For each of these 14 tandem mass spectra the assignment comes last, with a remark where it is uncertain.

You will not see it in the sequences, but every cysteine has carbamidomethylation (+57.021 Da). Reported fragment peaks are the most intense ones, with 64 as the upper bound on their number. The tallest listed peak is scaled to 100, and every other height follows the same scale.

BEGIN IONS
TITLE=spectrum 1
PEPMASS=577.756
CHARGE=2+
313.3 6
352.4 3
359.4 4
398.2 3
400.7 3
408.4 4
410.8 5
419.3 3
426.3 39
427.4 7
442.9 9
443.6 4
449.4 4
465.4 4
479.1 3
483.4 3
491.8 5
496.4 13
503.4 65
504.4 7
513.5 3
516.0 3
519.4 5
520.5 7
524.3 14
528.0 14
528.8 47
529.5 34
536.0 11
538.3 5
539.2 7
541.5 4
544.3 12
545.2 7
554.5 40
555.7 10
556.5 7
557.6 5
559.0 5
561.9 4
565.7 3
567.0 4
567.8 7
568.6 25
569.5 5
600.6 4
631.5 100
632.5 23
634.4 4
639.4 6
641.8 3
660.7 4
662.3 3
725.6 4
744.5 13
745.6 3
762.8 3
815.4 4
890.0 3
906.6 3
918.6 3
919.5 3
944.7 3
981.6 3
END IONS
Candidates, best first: {"TAS[+79.9663]AIGAPCAR": "likely", "T[+79.9663]ASAIGAPCAR": "long shot"}
Same sequence; the site is what is uncertain.
Ions assigned under the best match: 503.4 (y4) | 631.5 (y6) | 744.5 (y7) | 524.3 (b5) | 442.9 (y9-H3PO4++) | 313.3 (b4-H3PO4) | 426.3 (b5-H3PO4) | 483.4 (b6-H3PO4) | 554.5 (b7-H3PO4) | 634.4 (b7-H2O) | 496.4 (a5) | 528.8 (p-H3PO4++) | 568.6 (p-H2O++) | 427.4 (b5-H3PO4 iso1) | 504.4 (y4 iso1) | 555.7 (b7-H3PO4 iso1) | 632.5 (y6 iso1) | 745.6 (y7 iso1)

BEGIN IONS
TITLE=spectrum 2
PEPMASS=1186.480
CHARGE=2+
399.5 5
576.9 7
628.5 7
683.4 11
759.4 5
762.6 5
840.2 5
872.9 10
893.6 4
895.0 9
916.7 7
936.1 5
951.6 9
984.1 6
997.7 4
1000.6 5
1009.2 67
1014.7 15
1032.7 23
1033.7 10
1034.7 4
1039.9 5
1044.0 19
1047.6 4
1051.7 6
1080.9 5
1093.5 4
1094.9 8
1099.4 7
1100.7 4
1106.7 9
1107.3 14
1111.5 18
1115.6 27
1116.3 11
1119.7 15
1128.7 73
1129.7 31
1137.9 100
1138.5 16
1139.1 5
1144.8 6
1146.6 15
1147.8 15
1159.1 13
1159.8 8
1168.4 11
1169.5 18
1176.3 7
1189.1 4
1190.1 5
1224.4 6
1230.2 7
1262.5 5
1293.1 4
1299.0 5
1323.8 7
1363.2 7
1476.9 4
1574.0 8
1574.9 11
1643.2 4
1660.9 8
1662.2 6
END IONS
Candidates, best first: {"S[+79.9663]TSDLGASPITDDCPFNDHSR": "likely", "STS[+79.9663]DLGASPITDDCPFNDHSR": "long shot", "ST[+79.9663]SDLGASPITDDCPFNDHSR": "long shot"}
Same sequence; the site is what is uncertain.
Ions assigned under the best match: 399.5 (y3) | 628.5 (y5) | 872.9 (y7) | 1032.7 (y8) | 1147.8 (y9) | 1476.9 (y12) | 1574.0 (y13) | 1660.9 (y14) | 895.0 (y16++) | 951.6 (y17++) | 1009.2 (y18++) | 1014.7 (y8-H2O) | 1137.9 (p-H3PO4++) | 1033.7 (y8 iso1)

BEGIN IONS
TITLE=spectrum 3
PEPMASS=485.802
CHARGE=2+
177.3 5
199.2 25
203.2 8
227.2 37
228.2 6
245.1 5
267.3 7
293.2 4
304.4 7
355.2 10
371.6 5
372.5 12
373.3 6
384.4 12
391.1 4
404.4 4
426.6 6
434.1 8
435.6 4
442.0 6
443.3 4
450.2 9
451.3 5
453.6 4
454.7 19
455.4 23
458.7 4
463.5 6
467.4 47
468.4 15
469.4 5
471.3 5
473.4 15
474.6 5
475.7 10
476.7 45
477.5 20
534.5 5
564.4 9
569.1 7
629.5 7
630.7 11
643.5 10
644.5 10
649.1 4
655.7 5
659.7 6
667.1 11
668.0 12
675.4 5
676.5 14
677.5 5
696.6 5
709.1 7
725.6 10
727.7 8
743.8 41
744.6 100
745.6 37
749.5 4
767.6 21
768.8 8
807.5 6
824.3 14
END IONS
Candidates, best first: {"LIVQ[+0.9840]VNVGK": "toss-up", "LIVQVN[+0.9840]VGK": "long shot"}
Same sequence; the site is what is uncertain.
Ions assigned under the best match: 744.6 (y7) | 227.2 (b2) | 455.4 (b4) | 767.6 (b7) | 749.5 (b7-H2O) | 807.5 (b8-NH3) | 199.2 (a2) | 476.7 (p-H2O++) | 745.6 (y7 iso1) | 768.8 (b7 iso1)

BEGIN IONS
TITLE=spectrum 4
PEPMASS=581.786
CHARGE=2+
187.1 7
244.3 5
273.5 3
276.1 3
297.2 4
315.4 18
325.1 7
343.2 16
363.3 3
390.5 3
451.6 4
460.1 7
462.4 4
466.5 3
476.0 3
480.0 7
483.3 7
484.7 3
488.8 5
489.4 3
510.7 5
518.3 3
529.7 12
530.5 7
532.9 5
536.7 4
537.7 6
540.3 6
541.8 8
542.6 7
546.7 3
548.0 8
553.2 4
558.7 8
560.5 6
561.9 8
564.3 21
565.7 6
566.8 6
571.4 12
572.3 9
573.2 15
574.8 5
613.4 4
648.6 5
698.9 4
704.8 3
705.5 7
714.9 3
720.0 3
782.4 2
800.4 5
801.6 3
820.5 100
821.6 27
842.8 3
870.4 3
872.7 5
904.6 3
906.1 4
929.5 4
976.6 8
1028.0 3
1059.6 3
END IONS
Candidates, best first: {"N[+0.9840]AGVN[+0.9840]GSVVSEK": "near certain"}
Ions assigned: 363.3 (y3) | 462.4 (y4) | 705.5 (y7) | 820.5 (y8) | 976.6 (y10) | 488.8 (y10++) | 187.1 (b2) | 244.3 (b3) | 343.2 (b4) | 800.4 (b9) | 782.4 (b9-H2O) | 870.4 (b10-NH3) | 315.4 (a4) | 801.6 (b9 iso1) | 821.6 (y8 iso1)

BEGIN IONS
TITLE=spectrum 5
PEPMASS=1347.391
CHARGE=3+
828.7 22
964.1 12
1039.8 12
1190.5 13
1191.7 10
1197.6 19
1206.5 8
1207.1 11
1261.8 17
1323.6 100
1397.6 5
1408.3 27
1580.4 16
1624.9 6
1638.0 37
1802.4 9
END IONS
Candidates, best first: unidentified

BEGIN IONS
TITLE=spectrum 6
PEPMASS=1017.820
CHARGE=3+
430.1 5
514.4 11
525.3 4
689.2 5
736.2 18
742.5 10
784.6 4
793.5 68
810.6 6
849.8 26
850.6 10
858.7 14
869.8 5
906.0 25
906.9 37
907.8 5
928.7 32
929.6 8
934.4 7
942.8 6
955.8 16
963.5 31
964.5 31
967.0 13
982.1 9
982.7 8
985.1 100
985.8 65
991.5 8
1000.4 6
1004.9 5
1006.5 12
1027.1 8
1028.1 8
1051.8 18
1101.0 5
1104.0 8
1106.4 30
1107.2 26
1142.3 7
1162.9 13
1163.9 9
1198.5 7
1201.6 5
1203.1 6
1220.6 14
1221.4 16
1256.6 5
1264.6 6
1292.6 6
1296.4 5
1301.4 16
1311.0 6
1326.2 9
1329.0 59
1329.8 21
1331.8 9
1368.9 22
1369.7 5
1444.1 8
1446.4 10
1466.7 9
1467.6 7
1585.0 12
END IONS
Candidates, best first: not identified

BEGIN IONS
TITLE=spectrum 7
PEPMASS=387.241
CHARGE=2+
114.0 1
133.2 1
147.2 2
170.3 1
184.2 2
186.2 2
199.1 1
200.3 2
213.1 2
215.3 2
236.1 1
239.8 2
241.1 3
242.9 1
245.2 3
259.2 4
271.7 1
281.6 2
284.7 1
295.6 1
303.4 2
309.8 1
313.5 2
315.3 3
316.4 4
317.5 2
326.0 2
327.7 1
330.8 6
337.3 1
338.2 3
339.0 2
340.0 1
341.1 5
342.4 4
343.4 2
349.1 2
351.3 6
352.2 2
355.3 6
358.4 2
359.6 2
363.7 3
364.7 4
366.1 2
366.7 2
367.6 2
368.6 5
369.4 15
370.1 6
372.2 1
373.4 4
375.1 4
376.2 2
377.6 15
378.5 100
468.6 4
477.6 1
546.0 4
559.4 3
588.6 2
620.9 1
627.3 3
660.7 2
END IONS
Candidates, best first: {"LTGELLK": "toss-up"}
Ions assigned: 373.4 (y3) | 559.4 (y5) | 627.3 (b6) | 355.3 (y3-H2O) | 378.5 (p-H2O++)

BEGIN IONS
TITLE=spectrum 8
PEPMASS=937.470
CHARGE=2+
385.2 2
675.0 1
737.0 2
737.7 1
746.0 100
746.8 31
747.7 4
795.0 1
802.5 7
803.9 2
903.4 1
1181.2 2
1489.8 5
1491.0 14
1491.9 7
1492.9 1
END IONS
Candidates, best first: no reliable match

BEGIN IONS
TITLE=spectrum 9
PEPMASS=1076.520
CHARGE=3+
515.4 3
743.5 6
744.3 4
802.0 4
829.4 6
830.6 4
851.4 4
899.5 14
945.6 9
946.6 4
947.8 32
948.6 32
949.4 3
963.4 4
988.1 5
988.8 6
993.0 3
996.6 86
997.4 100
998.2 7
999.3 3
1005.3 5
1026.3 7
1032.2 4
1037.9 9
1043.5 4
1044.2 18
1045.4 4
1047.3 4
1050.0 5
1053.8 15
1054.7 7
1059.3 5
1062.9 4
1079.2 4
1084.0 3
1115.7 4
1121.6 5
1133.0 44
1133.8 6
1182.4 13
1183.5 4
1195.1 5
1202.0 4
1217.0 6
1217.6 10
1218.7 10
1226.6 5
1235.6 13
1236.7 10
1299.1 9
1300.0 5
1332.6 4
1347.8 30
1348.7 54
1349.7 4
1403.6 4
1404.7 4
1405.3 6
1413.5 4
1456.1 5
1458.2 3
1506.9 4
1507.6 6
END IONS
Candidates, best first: {"SQTSEPFSVSANPPPVVQQHLS[+79.9663]PEALSGQ[+0.9840]K": "likely", "SQTSEPFSVSANPPPVVQQ[+0.9840]HLS[+79.9663]PEALSGQK": "long shot", "SQTSEPFSVSANPPPVVQ[+0.9840]QHLS[+79.9663]PEALSGQK": "long shot"}
Same sequence; the site is what is uncertain.
Ions assigned under the best match: 997.4 (y9) | 948.6 (y17++) | 996.6 (y18++) | 1053.8 (y19++) | 1133.0 (y21++) | 1182.4 (y22++) | 1456.1 (y27++) | 1506.9 (y28++) | 963.4 (b9) | 1121.6 (b11) | 1235.6 (b12) | 1332.6 (b13) | 1084.0 (y21-H3PO4++) | 945.6 (b9-H2O) | 1217.6 (b12-H2O or y23-NH3++) | 1299.1 (b25-H3PO4++ or y25-H3PO4++) | 1347.8 (y25++ or b25++) | 1044.2 (p-H3PO4+++) | 946.6 (b9-H2O iso1) | 998.2 (y9 iso1) | 1236.7 (b12 iso1)

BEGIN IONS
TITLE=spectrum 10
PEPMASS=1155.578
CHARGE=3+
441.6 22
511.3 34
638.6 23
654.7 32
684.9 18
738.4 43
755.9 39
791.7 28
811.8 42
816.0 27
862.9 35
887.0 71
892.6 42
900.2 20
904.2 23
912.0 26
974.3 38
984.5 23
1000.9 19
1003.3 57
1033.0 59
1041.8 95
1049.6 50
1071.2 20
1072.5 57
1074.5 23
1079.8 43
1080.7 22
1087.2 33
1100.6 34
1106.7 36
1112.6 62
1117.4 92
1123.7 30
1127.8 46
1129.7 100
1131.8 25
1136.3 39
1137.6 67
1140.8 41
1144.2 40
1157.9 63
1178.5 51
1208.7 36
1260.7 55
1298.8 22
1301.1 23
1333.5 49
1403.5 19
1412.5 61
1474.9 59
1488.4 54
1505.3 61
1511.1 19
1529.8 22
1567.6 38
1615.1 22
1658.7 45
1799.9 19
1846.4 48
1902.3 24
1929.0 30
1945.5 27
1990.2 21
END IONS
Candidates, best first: no confident match

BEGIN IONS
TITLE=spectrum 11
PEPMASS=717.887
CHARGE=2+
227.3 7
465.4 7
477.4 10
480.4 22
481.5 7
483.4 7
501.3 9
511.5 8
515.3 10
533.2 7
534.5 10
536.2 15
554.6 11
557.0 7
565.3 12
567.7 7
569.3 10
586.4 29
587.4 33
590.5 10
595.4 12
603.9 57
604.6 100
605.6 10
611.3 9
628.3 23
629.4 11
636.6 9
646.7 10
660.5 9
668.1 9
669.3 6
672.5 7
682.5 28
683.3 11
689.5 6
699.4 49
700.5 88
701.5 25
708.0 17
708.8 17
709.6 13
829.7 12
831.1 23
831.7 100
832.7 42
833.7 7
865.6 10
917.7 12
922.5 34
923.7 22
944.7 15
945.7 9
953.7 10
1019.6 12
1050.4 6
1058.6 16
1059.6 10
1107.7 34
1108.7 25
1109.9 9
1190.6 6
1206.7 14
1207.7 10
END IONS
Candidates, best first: unknown

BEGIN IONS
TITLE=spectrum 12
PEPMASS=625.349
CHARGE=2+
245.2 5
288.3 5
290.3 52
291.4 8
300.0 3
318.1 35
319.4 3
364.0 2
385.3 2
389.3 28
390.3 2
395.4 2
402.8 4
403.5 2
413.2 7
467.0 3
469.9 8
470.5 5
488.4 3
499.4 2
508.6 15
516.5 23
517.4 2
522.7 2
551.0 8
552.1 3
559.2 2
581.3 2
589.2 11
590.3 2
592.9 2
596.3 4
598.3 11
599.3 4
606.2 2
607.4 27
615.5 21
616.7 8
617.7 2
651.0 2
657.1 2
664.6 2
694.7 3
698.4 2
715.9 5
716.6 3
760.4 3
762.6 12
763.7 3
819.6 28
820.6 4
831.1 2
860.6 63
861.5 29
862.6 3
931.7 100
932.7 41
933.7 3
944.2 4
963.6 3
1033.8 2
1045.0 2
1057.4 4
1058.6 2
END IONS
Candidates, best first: {"ESTLGFVDLLR": "very likely"}
Ions assigned: 288.3 (y2) | 516.5 (y4) | 615.5 (y5) | 762.6 (y6) | 819.6 (y7) | 932.7 (y8) | 467.0 (y8++) | 318.1 (b3) | 488.4 (b5) | 499.4 (y4-NH3) | 508.6 (y9-H2O++) | 290.3 (a3) | 607.4 (a6) | 763.7 (y6 iso1) | 820.6 (y7 iso1) | 933.7 (y8 iso1)

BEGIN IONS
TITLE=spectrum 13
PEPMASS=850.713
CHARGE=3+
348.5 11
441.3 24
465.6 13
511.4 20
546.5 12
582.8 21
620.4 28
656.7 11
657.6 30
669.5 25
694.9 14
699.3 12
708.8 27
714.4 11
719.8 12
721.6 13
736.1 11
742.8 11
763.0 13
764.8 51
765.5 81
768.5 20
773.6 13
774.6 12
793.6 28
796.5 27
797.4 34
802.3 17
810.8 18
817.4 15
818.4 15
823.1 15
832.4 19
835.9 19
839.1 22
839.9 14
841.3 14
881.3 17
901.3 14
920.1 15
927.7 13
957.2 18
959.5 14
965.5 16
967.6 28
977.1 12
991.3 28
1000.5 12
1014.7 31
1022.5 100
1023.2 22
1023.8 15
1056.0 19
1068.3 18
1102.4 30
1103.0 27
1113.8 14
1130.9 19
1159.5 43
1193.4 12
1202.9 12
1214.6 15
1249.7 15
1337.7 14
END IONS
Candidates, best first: unidentified

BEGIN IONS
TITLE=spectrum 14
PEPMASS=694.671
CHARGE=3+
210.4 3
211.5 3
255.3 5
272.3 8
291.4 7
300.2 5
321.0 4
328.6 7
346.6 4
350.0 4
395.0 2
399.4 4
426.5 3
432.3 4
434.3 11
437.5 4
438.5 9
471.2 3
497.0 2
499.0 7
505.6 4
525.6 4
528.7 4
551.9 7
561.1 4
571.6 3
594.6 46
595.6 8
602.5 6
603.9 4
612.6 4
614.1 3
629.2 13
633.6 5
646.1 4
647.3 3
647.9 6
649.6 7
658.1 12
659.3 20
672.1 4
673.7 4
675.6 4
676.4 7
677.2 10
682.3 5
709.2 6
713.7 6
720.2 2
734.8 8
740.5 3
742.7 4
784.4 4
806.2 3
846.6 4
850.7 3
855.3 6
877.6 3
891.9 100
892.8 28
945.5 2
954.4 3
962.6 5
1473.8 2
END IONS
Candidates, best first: unassigned

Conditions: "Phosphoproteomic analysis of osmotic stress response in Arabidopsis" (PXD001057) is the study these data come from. The specimen is from Arabidopsis thaliana. The study identifies Arabidopsis proteins whose phosphorylation changes quickly after hyperosmotic stress (5 min of 0.3 M mannitol). Discovery runs used reciprocal 15N metabolic labeling, each run mixing a treated and a control sample. SCX fractions of the soluble fraction were TiO2-enriched and analysed on an LTQ Orbitrap; targeted SRM validation was done separately. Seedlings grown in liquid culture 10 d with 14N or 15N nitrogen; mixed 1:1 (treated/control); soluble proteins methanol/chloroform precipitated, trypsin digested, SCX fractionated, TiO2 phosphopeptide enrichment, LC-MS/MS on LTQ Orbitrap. Acquisition instrument: LTQ Orbitrap. The fragment scans are low resolution (about ±0.5 m/z).